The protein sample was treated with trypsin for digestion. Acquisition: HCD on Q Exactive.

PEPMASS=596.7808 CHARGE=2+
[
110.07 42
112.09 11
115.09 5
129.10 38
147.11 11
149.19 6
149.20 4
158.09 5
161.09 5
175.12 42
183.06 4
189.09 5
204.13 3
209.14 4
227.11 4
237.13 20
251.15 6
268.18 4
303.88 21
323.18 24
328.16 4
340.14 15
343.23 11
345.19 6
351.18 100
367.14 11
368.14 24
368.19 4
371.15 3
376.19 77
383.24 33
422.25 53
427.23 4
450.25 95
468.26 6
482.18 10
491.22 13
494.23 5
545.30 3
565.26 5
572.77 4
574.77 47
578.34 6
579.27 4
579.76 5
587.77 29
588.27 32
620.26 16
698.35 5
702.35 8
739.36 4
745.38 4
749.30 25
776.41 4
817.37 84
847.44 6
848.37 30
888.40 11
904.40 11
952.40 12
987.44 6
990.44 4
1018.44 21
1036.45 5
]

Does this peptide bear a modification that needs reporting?
Modifications to report: none.

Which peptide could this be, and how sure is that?
TSRVEEDSNR [99%]

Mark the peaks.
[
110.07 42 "unknown"
112.09 11 "imm(R-NH3)"
115.09 5 "unknown"
129.10 38 "unknown"
147.11 11 "unknown"
149.19 6 "unknown"
149.20 4 "unknown"
158.09 5 "y1-NH3"
161.09 5 "a2"
175.12 42 "y1"
183.06 4 "unknown"
189.09 5 "b2"
204.13 3 "unknown"
209.14 4 "unknown"
227.11 4 "unknown"
237.13 20 "unknown"
251.15 6 "unknown"
268.18 4 "unknown"
303.88 21 "unknown"
323.18 24 "unknown"
328.16 4 "b3-NH3"
340.14 15 "unknown"
343.23 11 "unknown"
345.19 6 "b3"
351.18 100 "unknown"
367.14 11 "unknown"
368.14 24 "unknown"
368.19 4 "unknown"
371.15 3 "unknown"
376.19 77 "y3"
383.24 33 "unknown"
422.25 53 "unknown"
427.23 4 "b4-NH3"
450.25 95 "unknown"
468.26 6 "unknown"
482.18 10 "unknown"
491.22 13 "y4"
494.23 5 "y8-NH3++"
545.30 3 "unknown"
565.26 5 "unknown"
572.77 4 "unknown"
574.77 47 "unknown"
578.34 6 "unknown"
579.27 4 "unknown"
579.76 5 "unknown"
587.77 29 "precursor-H2O++"
588.27 32 "precursor-NH3++"
620.26 16 "y5"
698.35 5 "unknown"
702.35 8 "b6"
739.36 4 "unknown"
745.38 4 "unknown"
749.30 25 "y6"
776.41 4 "unknown"
817.37 84 "b7"
847.44 6 "unknown"
848.37 30 "y7"
888.40 11 "unknown"
904.40 11 "b8"
952.40 12 "unknown"
987.44 6 "y8-NH3"
990.44 4 "a9"
1018.44 21 "b9"
1036.45 5 "unknown"
]

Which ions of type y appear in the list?
y1, y3, y4, y5, y6 and y7.

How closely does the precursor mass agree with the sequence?
By calculation the m/z is 596.7813, which means an error of -0.8 ppm.